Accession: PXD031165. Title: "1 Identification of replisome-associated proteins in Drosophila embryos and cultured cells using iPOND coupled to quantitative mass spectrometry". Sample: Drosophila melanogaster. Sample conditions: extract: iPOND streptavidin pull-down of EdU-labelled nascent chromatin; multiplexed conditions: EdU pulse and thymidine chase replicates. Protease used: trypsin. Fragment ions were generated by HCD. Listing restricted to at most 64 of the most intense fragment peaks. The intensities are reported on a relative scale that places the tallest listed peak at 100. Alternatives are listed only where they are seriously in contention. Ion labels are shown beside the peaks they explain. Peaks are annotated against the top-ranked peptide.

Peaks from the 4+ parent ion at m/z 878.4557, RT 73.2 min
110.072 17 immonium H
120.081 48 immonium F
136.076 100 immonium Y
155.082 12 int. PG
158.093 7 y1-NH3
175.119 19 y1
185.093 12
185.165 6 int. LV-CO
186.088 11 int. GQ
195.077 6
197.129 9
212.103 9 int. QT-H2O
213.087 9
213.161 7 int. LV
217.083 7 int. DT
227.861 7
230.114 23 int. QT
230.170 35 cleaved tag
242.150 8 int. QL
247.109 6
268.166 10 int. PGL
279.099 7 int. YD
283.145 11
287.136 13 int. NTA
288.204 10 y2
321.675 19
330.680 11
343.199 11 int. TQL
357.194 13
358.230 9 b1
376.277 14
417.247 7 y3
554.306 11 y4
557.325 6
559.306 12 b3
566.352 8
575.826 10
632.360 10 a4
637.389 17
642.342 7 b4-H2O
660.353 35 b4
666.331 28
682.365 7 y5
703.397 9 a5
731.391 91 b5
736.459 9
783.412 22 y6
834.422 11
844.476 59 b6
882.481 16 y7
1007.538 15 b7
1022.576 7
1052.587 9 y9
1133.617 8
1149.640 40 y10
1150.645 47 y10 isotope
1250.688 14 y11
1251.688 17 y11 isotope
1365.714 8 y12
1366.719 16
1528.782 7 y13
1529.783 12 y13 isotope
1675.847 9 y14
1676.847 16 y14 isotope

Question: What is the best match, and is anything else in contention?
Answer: [TMT6plex]-QSNTAIYTTGQTQLVFYDTPGLVTQHEIR, probability 99%

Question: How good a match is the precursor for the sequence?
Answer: Calculated m/z 878.4571 implies an error of -1.6 ppm.

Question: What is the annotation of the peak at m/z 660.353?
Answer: m/z 660.353 is due to b4, that is, the first 4 residues (QSNT), charge 1+.